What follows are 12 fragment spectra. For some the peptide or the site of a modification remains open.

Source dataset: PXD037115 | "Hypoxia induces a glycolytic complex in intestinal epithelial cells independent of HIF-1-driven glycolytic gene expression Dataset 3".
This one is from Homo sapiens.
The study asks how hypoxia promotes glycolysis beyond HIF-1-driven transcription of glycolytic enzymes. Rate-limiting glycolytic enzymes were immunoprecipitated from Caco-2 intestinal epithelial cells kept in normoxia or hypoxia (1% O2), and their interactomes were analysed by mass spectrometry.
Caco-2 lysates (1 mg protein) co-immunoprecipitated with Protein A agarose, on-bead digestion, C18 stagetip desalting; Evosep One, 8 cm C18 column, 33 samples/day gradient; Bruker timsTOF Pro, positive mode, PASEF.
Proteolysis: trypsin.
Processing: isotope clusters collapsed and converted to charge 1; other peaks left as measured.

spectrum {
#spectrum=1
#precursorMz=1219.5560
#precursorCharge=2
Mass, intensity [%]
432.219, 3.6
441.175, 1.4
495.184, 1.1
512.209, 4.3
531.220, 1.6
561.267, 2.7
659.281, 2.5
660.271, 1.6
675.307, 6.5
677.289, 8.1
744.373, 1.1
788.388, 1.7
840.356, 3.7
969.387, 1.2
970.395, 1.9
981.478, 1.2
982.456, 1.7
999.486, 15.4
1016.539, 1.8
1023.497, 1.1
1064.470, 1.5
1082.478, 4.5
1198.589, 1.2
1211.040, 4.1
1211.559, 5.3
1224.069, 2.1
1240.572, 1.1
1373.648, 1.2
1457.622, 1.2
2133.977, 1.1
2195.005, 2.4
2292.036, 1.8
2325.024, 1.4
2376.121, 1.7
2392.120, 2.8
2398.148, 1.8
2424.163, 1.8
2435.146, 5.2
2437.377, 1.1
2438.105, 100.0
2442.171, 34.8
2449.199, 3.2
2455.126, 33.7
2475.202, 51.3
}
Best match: DQQSAFYEILN(-nh3)M(ox)PNLNEEQR
P(correct): 0.75
Peak annotations: 432.219 y3, 441.175 b4-H2O, 512.209 b5-H2O, 561.267 y4, 659.281 b6-H2O, 660.271 b6-NH3, 675.307 y5, 677.289 b6, 788.388 y6, 840.356 b7, 969.387 b8, 981.478 y8-H2O, 982.456 y8-NH3, 999.486 y8, 1064.470 b9-H2O, 1082.478 b9, 1211.040 prec-NH3++, 2195.005 y18, 2438.105 prec

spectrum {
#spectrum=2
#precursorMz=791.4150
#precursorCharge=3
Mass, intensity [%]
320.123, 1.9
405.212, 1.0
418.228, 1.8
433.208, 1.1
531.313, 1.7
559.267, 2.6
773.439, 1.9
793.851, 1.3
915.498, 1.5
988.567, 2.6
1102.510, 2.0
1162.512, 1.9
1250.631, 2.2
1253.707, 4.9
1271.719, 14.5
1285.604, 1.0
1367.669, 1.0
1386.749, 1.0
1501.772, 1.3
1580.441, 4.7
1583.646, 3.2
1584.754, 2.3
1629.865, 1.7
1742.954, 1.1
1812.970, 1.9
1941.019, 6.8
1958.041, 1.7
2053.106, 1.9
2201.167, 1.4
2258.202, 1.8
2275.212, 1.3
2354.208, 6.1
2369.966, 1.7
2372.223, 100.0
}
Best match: not identified

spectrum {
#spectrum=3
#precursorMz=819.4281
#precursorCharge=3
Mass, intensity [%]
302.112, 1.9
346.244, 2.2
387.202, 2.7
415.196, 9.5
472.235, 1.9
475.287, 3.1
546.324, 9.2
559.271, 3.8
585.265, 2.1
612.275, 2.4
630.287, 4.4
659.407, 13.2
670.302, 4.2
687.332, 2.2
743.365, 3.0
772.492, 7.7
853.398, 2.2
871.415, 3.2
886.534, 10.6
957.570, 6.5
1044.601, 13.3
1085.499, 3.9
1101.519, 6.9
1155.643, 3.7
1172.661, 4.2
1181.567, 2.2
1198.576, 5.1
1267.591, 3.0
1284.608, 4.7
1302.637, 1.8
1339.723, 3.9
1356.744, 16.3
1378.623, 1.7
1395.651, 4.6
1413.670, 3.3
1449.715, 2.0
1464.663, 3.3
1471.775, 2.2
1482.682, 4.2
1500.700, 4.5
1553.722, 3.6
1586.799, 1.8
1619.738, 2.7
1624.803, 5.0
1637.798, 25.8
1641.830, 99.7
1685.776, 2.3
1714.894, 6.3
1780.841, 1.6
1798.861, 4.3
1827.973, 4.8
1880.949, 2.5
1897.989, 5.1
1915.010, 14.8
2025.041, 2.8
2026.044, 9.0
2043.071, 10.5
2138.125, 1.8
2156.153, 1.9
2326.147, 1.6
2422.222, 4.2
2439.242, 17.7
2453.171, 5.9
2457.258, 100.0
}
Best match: none found

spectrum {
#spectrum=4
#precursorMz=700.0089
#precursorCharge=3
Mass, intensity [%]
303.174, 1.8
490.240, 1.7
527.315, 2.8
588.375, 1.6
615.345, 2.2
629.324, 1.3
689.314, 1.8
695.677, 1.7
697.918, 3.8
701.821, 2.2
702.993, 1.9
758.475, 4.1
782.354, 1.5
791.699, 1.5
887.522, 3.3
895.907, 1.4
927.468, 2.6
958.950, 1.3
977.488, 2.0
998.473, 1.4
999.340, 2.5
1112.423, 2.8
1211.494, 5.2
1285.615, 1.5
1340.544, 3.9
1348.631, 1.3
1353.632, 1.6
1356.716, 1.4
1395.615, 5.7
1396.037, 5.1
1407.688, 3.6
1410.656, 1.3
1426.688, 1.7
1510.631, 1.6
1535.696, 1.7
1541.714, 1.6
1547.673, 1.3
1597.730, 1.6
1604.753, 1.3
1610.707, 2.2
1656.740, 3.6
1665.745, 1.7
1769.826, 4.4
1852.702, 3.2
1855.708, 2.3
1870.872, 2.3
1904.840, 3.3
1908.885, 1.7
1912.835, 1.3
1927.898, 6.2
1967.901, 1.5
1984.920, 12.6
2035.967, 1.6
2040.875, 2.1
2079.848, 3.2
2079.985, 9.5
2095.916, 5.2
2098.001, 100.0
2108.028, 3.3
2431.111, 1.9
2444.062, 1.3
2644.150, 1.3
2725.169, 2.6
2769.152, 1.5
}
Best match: LGGTIDDC(cam)ELVEGLVLTQK and a potassium ion in place of a proton (+37.956 Da), position not fixed by the fragments
P(correct): 0.90
Protein's organism: Homo sapiens
Peak annotations: 588.375 y5, 758.475 y7, 887.522 y8, 999.340 b9, 1112.423 b10, 1211.494 b11, 1340.544 b12, 1426.688 y12, 1510.631 b14, 1541.714 y13, 1656.740 y14, 1769.826 y15, 1870.872 y16, 1927.898 y17, 1967.901 y18-NH3, 1984.920 y18, 2098.001 prec

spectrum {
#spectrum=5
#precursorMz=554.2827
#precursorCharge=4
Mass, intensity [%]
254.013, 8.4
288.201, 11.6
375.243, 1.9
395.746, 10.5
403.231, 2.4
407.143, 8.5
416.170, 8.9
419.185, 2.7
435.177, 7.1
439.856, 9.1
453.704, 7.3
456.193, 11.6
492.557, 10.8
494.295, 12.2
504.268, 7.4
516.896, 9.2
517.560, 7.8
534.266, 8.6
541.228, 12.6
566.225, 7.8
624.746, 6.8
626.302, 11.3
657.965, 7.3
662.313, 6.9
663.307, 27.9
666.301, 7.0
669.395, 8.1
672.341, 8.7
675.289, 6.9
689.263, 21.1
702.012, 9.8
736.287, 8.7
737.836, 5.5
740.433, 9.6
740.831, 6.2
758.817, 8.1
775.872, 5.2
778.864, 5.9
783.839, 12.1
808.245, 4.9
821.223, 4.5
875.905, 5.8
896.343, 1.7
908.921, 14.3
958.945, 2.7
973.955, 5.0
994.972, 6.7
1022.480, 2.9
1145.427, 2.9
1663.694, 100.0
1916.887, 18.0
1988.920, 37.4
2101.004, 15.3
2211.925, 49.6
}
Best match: no reliable match

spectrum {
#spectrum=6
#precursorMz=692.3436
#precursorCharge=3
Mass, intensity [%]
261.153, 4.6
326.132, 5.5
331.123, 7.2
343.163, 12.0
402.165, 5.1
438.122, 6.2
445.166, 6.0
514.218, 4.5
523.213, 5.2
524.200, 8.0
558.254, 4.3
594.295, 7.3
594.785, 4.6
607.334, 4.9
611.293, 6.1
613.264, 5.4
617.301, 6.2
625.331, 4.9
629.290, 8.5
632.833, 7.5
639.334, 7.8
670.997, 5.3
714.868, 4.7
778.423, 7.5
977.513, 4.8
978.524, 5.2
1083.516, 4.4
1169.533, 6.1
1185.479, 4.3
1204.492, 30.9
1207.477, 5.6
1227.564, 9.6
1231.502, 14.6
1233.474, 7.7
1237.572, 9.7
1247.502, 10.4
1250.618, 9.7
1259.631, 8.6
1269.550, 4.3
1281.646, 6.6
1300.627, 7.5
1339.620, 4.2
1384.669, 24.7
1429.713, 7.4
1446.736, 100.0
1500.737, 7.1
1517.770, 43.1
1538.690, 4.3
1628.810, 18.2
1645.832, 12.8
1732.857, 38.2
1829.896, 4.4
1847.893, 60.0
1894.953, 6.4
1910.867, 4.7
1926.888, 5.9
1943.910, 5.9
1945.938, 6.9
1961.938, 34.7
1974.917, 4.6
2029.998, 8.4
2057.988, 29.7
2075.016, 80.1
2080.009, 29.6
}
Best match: LNDSQAPK(cm)ADAQQNKFNK
P(correct): 0.60
Peak annotations: 261.153 y2, 326.132 b3-NH3, 331.123 int DSQ, 343.163 b3, 402.165 int DSQA, 445.166 int NDSQ, 558.254 b5, 629.290 b6, 714.868 y12-H2O++, 778.423 y6, 977.513 y8, 978.524 y8 isotope, 1169.533 b11, 1429.713 y12-NH3, 1446.736 y12, 1500.737 y13-NH3, 1517.770 y13, 1628.810 y14-NH3, 1645.832 y14, 1732.857 y15, 1829.896 y16-H2O, 1847.893 y16, 1943.910 y17-H2O, 1961.938 y17, 2075.016 prec

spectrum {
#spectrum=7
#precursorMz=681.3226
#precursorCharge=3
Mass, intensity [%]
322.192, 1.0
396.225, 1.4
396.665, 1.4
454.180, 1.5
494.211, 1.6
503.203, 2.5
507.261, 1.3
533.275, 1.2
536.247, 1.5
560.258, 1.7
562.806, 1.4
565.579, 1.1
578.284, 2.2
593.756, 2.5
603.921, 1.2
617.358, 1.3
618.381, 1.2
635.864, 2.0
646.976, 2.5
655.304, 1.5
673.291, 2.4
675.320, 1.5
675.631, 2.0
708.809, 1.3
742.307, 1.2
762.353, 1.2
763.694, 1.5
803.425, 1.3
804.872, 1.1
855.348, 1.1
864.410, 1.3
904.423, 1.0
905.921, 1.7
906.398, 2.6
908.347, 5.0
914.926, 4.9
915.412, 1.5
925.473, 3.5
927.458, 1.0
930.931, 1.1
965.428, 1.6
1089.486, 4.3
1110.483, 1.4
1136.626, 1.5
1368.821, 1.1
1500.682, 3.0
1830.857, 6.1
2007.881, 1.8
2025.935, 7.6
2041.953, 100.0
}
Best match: NVTVQPDDPISFMQLTAK and a calcium ion in place of two protons (+37.947 Da), position not fixed by the fragments
P(correct): 0.40
Peak annotations: 396.225 b4-H2O, 675.320 prec-H2O+++, 864.410 y15++, 905.921 y16-H2O++, 906.398 y16-NH3++, 914.926 y16++, 925.473 y8, 1500.682 y13, 2041.953 prec

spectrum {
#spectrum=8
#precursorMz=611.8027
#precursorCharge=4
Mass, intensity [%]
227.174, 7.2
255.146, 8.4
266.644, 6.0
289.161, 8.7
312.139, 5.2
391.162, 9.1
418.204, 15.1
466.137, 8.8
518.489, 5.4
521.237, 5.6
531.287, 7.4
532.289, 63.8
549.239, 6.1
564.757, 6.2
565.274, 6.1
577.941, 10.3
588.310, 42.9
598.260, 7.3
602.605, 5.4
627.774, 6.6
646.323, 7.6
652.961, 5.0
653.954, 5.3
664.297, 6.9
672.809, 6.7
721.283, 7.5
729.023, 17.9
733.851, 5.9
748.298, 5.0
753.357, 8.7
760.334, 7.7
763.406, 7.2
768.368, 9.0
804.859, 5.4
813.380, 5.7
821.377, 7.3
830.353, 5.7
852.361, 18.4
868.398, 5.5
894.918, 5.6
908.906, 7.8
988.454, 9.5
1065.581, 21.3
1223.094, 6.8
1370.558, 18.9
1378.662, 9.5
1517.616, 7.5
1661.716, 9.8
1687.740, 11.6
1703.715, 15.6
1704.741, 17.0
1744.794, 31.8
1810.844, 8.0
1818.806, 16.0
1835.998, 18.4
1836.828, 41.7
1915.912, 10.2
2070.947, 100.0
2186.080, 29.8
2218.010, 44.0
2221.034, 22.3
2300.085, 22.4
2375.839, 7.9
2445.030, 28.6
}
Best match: LIFPYVELDLHSYDLGIENR with a potassium ion in place of a proton (+37.956 Da) (unlocalised)
P(correct): 0.40
Peak annotations: 227.174 b2, 289.161 y2, 418.204 y3, 518.489 y17++++, 531.287 y4, 588.310 y5, 1378.662 b11, 1810.844 y15, 2070.947 y17, 2218.010 y18

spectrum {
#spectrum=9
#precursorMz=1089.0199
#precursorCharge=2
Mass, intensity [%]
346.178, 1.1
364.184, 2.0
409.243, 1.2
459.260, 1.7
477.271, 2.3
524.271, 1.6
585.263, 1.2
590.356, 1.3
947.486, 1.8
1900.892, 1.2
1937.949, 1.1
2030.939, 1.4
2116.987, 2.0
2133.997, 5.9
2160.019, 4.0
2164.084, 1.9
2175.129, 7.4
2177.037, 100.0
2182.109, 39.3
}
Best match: YISLIYTNYEAGKDDYVK + a sodium ion in place of a proton (+21.982 Da) (site open)
P(correct): 0.40
Peak annotations: 346.178 b3-H2O, 364.184 b3, 409.243 y3, 459.260 b4-H2O, 477.271 b4, 524.271 y4, 590.356 b5, 1900.892 y16, 2030.939 b17, 2177.037 prec

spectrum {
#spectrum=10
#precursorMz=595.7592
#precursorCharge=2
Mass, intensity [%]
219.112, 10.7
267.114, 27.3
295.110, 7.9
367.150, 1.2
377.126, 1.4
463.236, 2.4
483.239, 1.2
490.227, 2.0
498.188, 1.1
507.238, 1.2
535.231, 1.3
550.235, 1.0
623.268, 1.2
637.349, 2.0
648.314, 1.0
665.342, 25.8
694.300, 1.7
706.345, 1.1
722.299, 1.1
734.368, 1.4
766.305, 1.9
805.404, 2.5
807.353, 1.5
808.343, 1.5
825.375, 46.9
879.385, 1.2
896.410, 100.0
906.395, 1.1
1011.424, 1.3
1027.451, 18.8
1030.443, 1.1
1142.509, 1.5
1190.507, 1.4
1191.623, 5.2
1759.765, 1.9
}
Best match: no confident match

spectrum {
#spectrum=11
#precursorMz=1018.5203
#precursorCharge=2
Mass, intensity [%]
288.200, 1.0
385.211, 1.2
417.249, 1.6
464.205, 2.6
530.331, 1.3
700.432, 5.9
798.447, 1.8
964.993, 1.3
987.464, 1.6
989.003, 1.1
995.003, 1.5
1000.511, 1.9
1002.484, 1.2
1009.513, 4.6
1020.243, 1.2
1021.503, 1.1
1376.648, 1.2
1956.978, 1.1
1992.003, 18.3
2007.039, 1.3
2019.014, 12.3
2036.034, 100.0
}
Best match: AAELIANSLATAGDGLIELR + a calcium ion in place of two protons (+37.947 Da) (site open)
P(correct): 0.40
Peak annotations: 288.200 y2, 385.211 b4, 417.249 y3, 530.331 y4, 700.432 y6, 1009.513 prec-H2O++, 2036.034 prec

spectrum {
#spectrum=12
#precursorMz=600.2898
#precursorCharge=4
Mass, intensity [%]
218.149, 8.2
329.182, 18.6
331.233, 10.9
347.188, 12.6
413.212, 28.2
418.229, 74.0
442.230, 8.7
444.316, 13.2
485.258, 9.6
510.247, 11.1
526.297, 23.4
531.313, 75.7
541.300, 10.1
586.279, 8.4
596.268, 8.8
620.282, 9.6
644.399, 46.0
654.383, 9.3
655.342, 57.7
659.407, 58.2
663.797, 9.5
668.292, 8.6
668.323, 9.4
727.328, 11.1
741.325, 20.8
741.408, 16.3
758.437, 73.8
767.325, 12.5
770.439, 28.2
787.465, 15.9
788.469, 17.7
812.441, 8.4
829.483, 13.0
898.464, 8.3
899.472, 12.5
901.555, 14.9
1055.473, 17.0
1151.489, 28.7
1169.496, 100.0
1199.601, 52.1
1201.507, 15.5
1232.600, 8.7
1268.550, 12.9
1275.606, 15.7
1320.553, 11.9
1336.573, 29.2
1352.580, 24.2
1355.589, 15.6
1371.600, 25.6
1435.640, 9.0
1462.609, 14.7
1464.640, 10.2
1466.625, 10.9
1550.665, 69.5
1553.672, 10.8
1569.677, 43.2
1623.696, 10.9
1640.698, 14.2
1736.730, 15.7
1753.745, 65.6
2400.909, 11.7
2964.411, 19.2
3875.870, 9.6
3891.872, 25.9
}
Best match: AKPKEADESLNFEEQILEAAK with a calcium ion in place of two protons (+37.947 Da); the site is not settled
P(correct): 0.40
Peak annotations: 218.149 y2, 418.229 y4, 531.313 y5, 644.399 y6, 1055.473 b18++, 1736.730 b15-H2O